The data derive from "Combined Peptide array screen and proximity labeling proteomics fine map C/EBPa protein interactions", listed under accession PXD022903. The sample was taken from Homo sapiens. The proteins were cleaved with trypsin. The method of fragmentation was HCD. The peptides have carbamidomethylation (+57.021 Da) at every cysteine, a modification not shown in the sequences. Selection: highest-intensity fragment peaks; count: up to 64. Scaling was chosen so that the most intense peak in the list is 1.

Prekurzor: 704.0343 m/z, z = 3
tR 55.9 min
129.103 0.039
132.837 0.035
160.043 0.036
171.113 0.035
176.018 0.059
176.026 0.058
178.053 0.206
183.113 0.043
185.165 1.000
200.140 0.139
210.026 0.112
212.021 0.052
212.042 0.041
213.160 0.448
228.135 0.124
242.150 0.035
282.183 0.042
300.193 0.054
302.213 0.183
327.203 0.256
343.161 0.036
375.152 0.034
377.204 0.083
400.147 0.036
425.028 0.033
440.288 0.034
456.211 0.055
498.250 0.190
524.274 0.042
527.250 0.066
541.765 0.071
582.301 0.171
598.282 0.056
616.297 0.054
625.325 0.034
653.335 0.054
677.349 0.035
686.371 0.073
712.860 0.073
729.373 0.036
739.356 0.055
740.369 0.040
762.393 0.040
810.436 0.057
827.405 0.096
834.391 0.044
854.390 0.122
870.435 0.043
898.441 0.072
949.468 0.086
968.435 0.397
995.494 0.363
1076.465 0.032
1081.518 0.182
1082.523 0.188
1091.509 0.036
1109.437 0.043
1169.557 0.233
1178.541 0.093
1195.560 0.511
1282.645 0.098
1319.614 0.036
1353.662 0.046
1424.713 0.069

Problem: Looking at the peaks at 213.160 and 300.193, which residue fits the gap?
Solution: The gap comes to 87.033. The residue that fits is serine (S), residue mass 87.032.

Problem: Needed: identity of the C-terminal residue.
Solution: Lysine, i.e. K.

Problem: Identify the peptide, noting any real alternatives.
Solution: VLSASEVAALSSPASSAPHSGGK - confident

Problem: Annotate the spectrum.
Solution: 129.103 [y1-H2O], 171.113 [VA internal], 185.165 [a2], 213.160 [b2], 242.150 [VAA internal], 282.183 [b3-H2O], 300.193 [b3], 343.161 [SSPA internal], 375.152 [SASE internal], 498.250 [y11++], 541.765 [y12++], 582.301 [y6], 653.335 [y7], 677.349 [y15++], 686.371 [b7], 712.860 [y16++], 740.369 [y8], 762.393 [y17++], 810.436 [b9-H2O], 827.405 [y9], 870.435 [y19++], 898.441 [y10], 949.468 [y21++], 995.494 [y11], 1082.523 [y12], 1169.557 [y13], 1282.645 [y14], 1424.713 [y16]
Probably co-isolated: VINLNDNTFTEK (2+), giving 327.203 [b3], 377.204 [y3], 440.288 [b4], 524.274 [y4], 625.325 [y5], 854.390 [y7], 968.435 [y8], 1081.518 [y9], 1195.560 [y10]